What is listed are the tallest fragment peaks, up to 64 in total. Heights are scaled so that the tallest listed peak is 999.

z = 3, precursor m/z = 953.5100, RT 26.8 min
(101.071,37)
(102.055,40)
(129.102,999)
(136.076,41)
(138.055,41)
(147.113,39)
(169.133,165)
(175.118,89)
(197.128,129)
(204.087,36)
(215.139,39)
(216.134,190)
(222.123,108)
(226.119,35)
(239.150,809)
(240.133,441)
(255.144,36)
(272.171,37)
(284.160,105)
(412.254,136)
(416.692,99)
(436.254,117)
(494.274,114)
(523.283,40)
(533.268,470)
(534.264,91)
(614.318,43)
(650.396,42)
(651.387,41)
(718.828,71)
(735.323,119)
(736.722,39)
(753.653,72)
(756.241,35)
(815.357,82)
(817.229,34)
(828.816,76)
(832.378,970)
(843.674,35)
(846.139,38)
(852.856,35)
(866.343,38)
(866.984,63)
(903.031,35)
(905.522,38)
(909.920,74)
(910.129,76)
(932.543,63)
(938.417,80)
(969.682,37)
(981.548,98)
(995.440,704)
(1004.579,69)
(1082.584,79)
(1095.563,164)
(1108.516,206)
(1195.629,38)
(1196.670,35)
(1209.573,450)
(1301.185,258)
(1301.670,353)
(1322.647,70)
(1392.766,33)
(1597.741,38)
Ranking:
  QKPVSKPGPNKVTSSITIYPSDSSSPR picked at isotope +1 (0.90)
Modified residues: none
Organism: Homo sapiens
Measured neutral mass: 2857.508 Da (M+1 peak)
Order not shown by the fragments: Q1-K2, P3-K6, P7-S15, S21-D22
Annotated peaks: y1 at 175.118 | y2 at 272.171 | y5 at 533.268 | y7 at 735.323 | y8 at 832.378 | y8^2+ at 416.692 | y9 at 995.440 | y10 at 1108.516 | y11 at 1209.573 | y12 at 1322.647 | y21^2+ at 1095.563 | y25^2+ at 1301.185 | y2-17 at 255.144 | y8-17 at 815.357 | b2-18 at 239.150 | b2-17 at 240.133 | b4-17 at 436.254 | b5-17 at 523.283 | b6-18 at 650.396 | b6-17 at 651.387 | b17-17^2+ at 866.984 | a1 at 101.071 | internal PV-28 at 169.133 | internal PV at 197.128 | internal IT at 215.139 | internal SK at 216.134 | internal PVS at 284.160 | internal KPVS at 412.254 | internal PGPNK at 494.274 | imm(Y) at 136.076

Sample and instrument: The sample was taken from Homo sapiens. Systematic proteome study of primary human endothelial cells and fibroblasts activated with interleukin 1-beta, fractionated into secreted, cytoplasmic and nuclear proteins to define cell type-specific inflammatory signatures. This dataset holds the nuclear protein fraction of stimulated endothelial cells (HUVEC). Protease for the digest: trypsin. Fragmented using HCD.